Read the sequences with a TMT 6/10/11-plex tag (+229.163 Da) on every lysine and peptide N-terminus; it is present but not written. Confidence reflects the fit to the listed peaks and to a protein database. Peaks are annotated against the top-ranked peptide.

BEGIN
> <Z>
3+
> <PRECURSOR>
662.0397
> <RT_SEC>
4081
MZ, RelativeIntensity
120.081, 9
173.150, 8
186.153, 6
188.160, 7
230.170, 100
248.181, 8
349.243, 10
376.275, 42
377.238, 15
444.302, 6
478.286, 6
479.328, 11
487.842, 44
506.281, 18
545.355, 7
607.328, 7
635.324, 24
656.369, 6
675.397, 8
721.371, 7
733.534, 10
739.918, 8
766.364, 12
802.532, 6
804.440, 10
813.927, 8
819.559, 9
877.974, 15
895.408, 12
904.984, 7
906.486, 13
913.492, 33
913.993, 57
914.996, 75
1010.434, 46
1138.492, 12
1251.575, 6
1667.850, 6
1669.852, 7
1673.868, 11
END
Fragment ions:
  376.275 y1
  733.534 y2
  487.842 y4^2
  545.355 y5^2
  675.397 y7^2
  739.918 y8^2
  804.440 y9^2
  377.238 b1
  506.281 b2
  635.324 b3
  766.364 b4
  895.408 b5
  1010.434 b6
  1138.492 b7
  1251.575 b8
  479.328 y4-NH3^2
  349.243 a1
  478.286 a2
  607.328 a3
  656.369 precursor-NH3^3
  120.081 imm. F
  230.170 whole tag
Likeliest peptide: FEEMEDQLKK
How sure: confident
Could also be: none found
Modified residues: only the fixed ones
Chemical formula: C80[13C]12H149N16[15N]3O26S
Monoisotopic mass: 1983.0955 Da
Precursor error: +0.9 ppm
Share of listed intensity explained: 59%
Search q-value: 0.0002
From protein: LD29322p (Dmel\CG8507, Q9VH64)
Protein positions: 348-357
Taxon: Drosophila melanogaster

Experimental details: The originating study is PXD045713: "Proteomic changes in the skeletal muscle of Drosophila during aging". This sample is of Drosophila melanogaster origin. The sample: run type: fraction series; strain: w1118; material: thorax (skeletal muscle), male; mixed conditions: age 1 week and 8 weeks; fraction: 14. The proteins had been digested by trypsin. Setup: Orbitrap Fusion, HCD.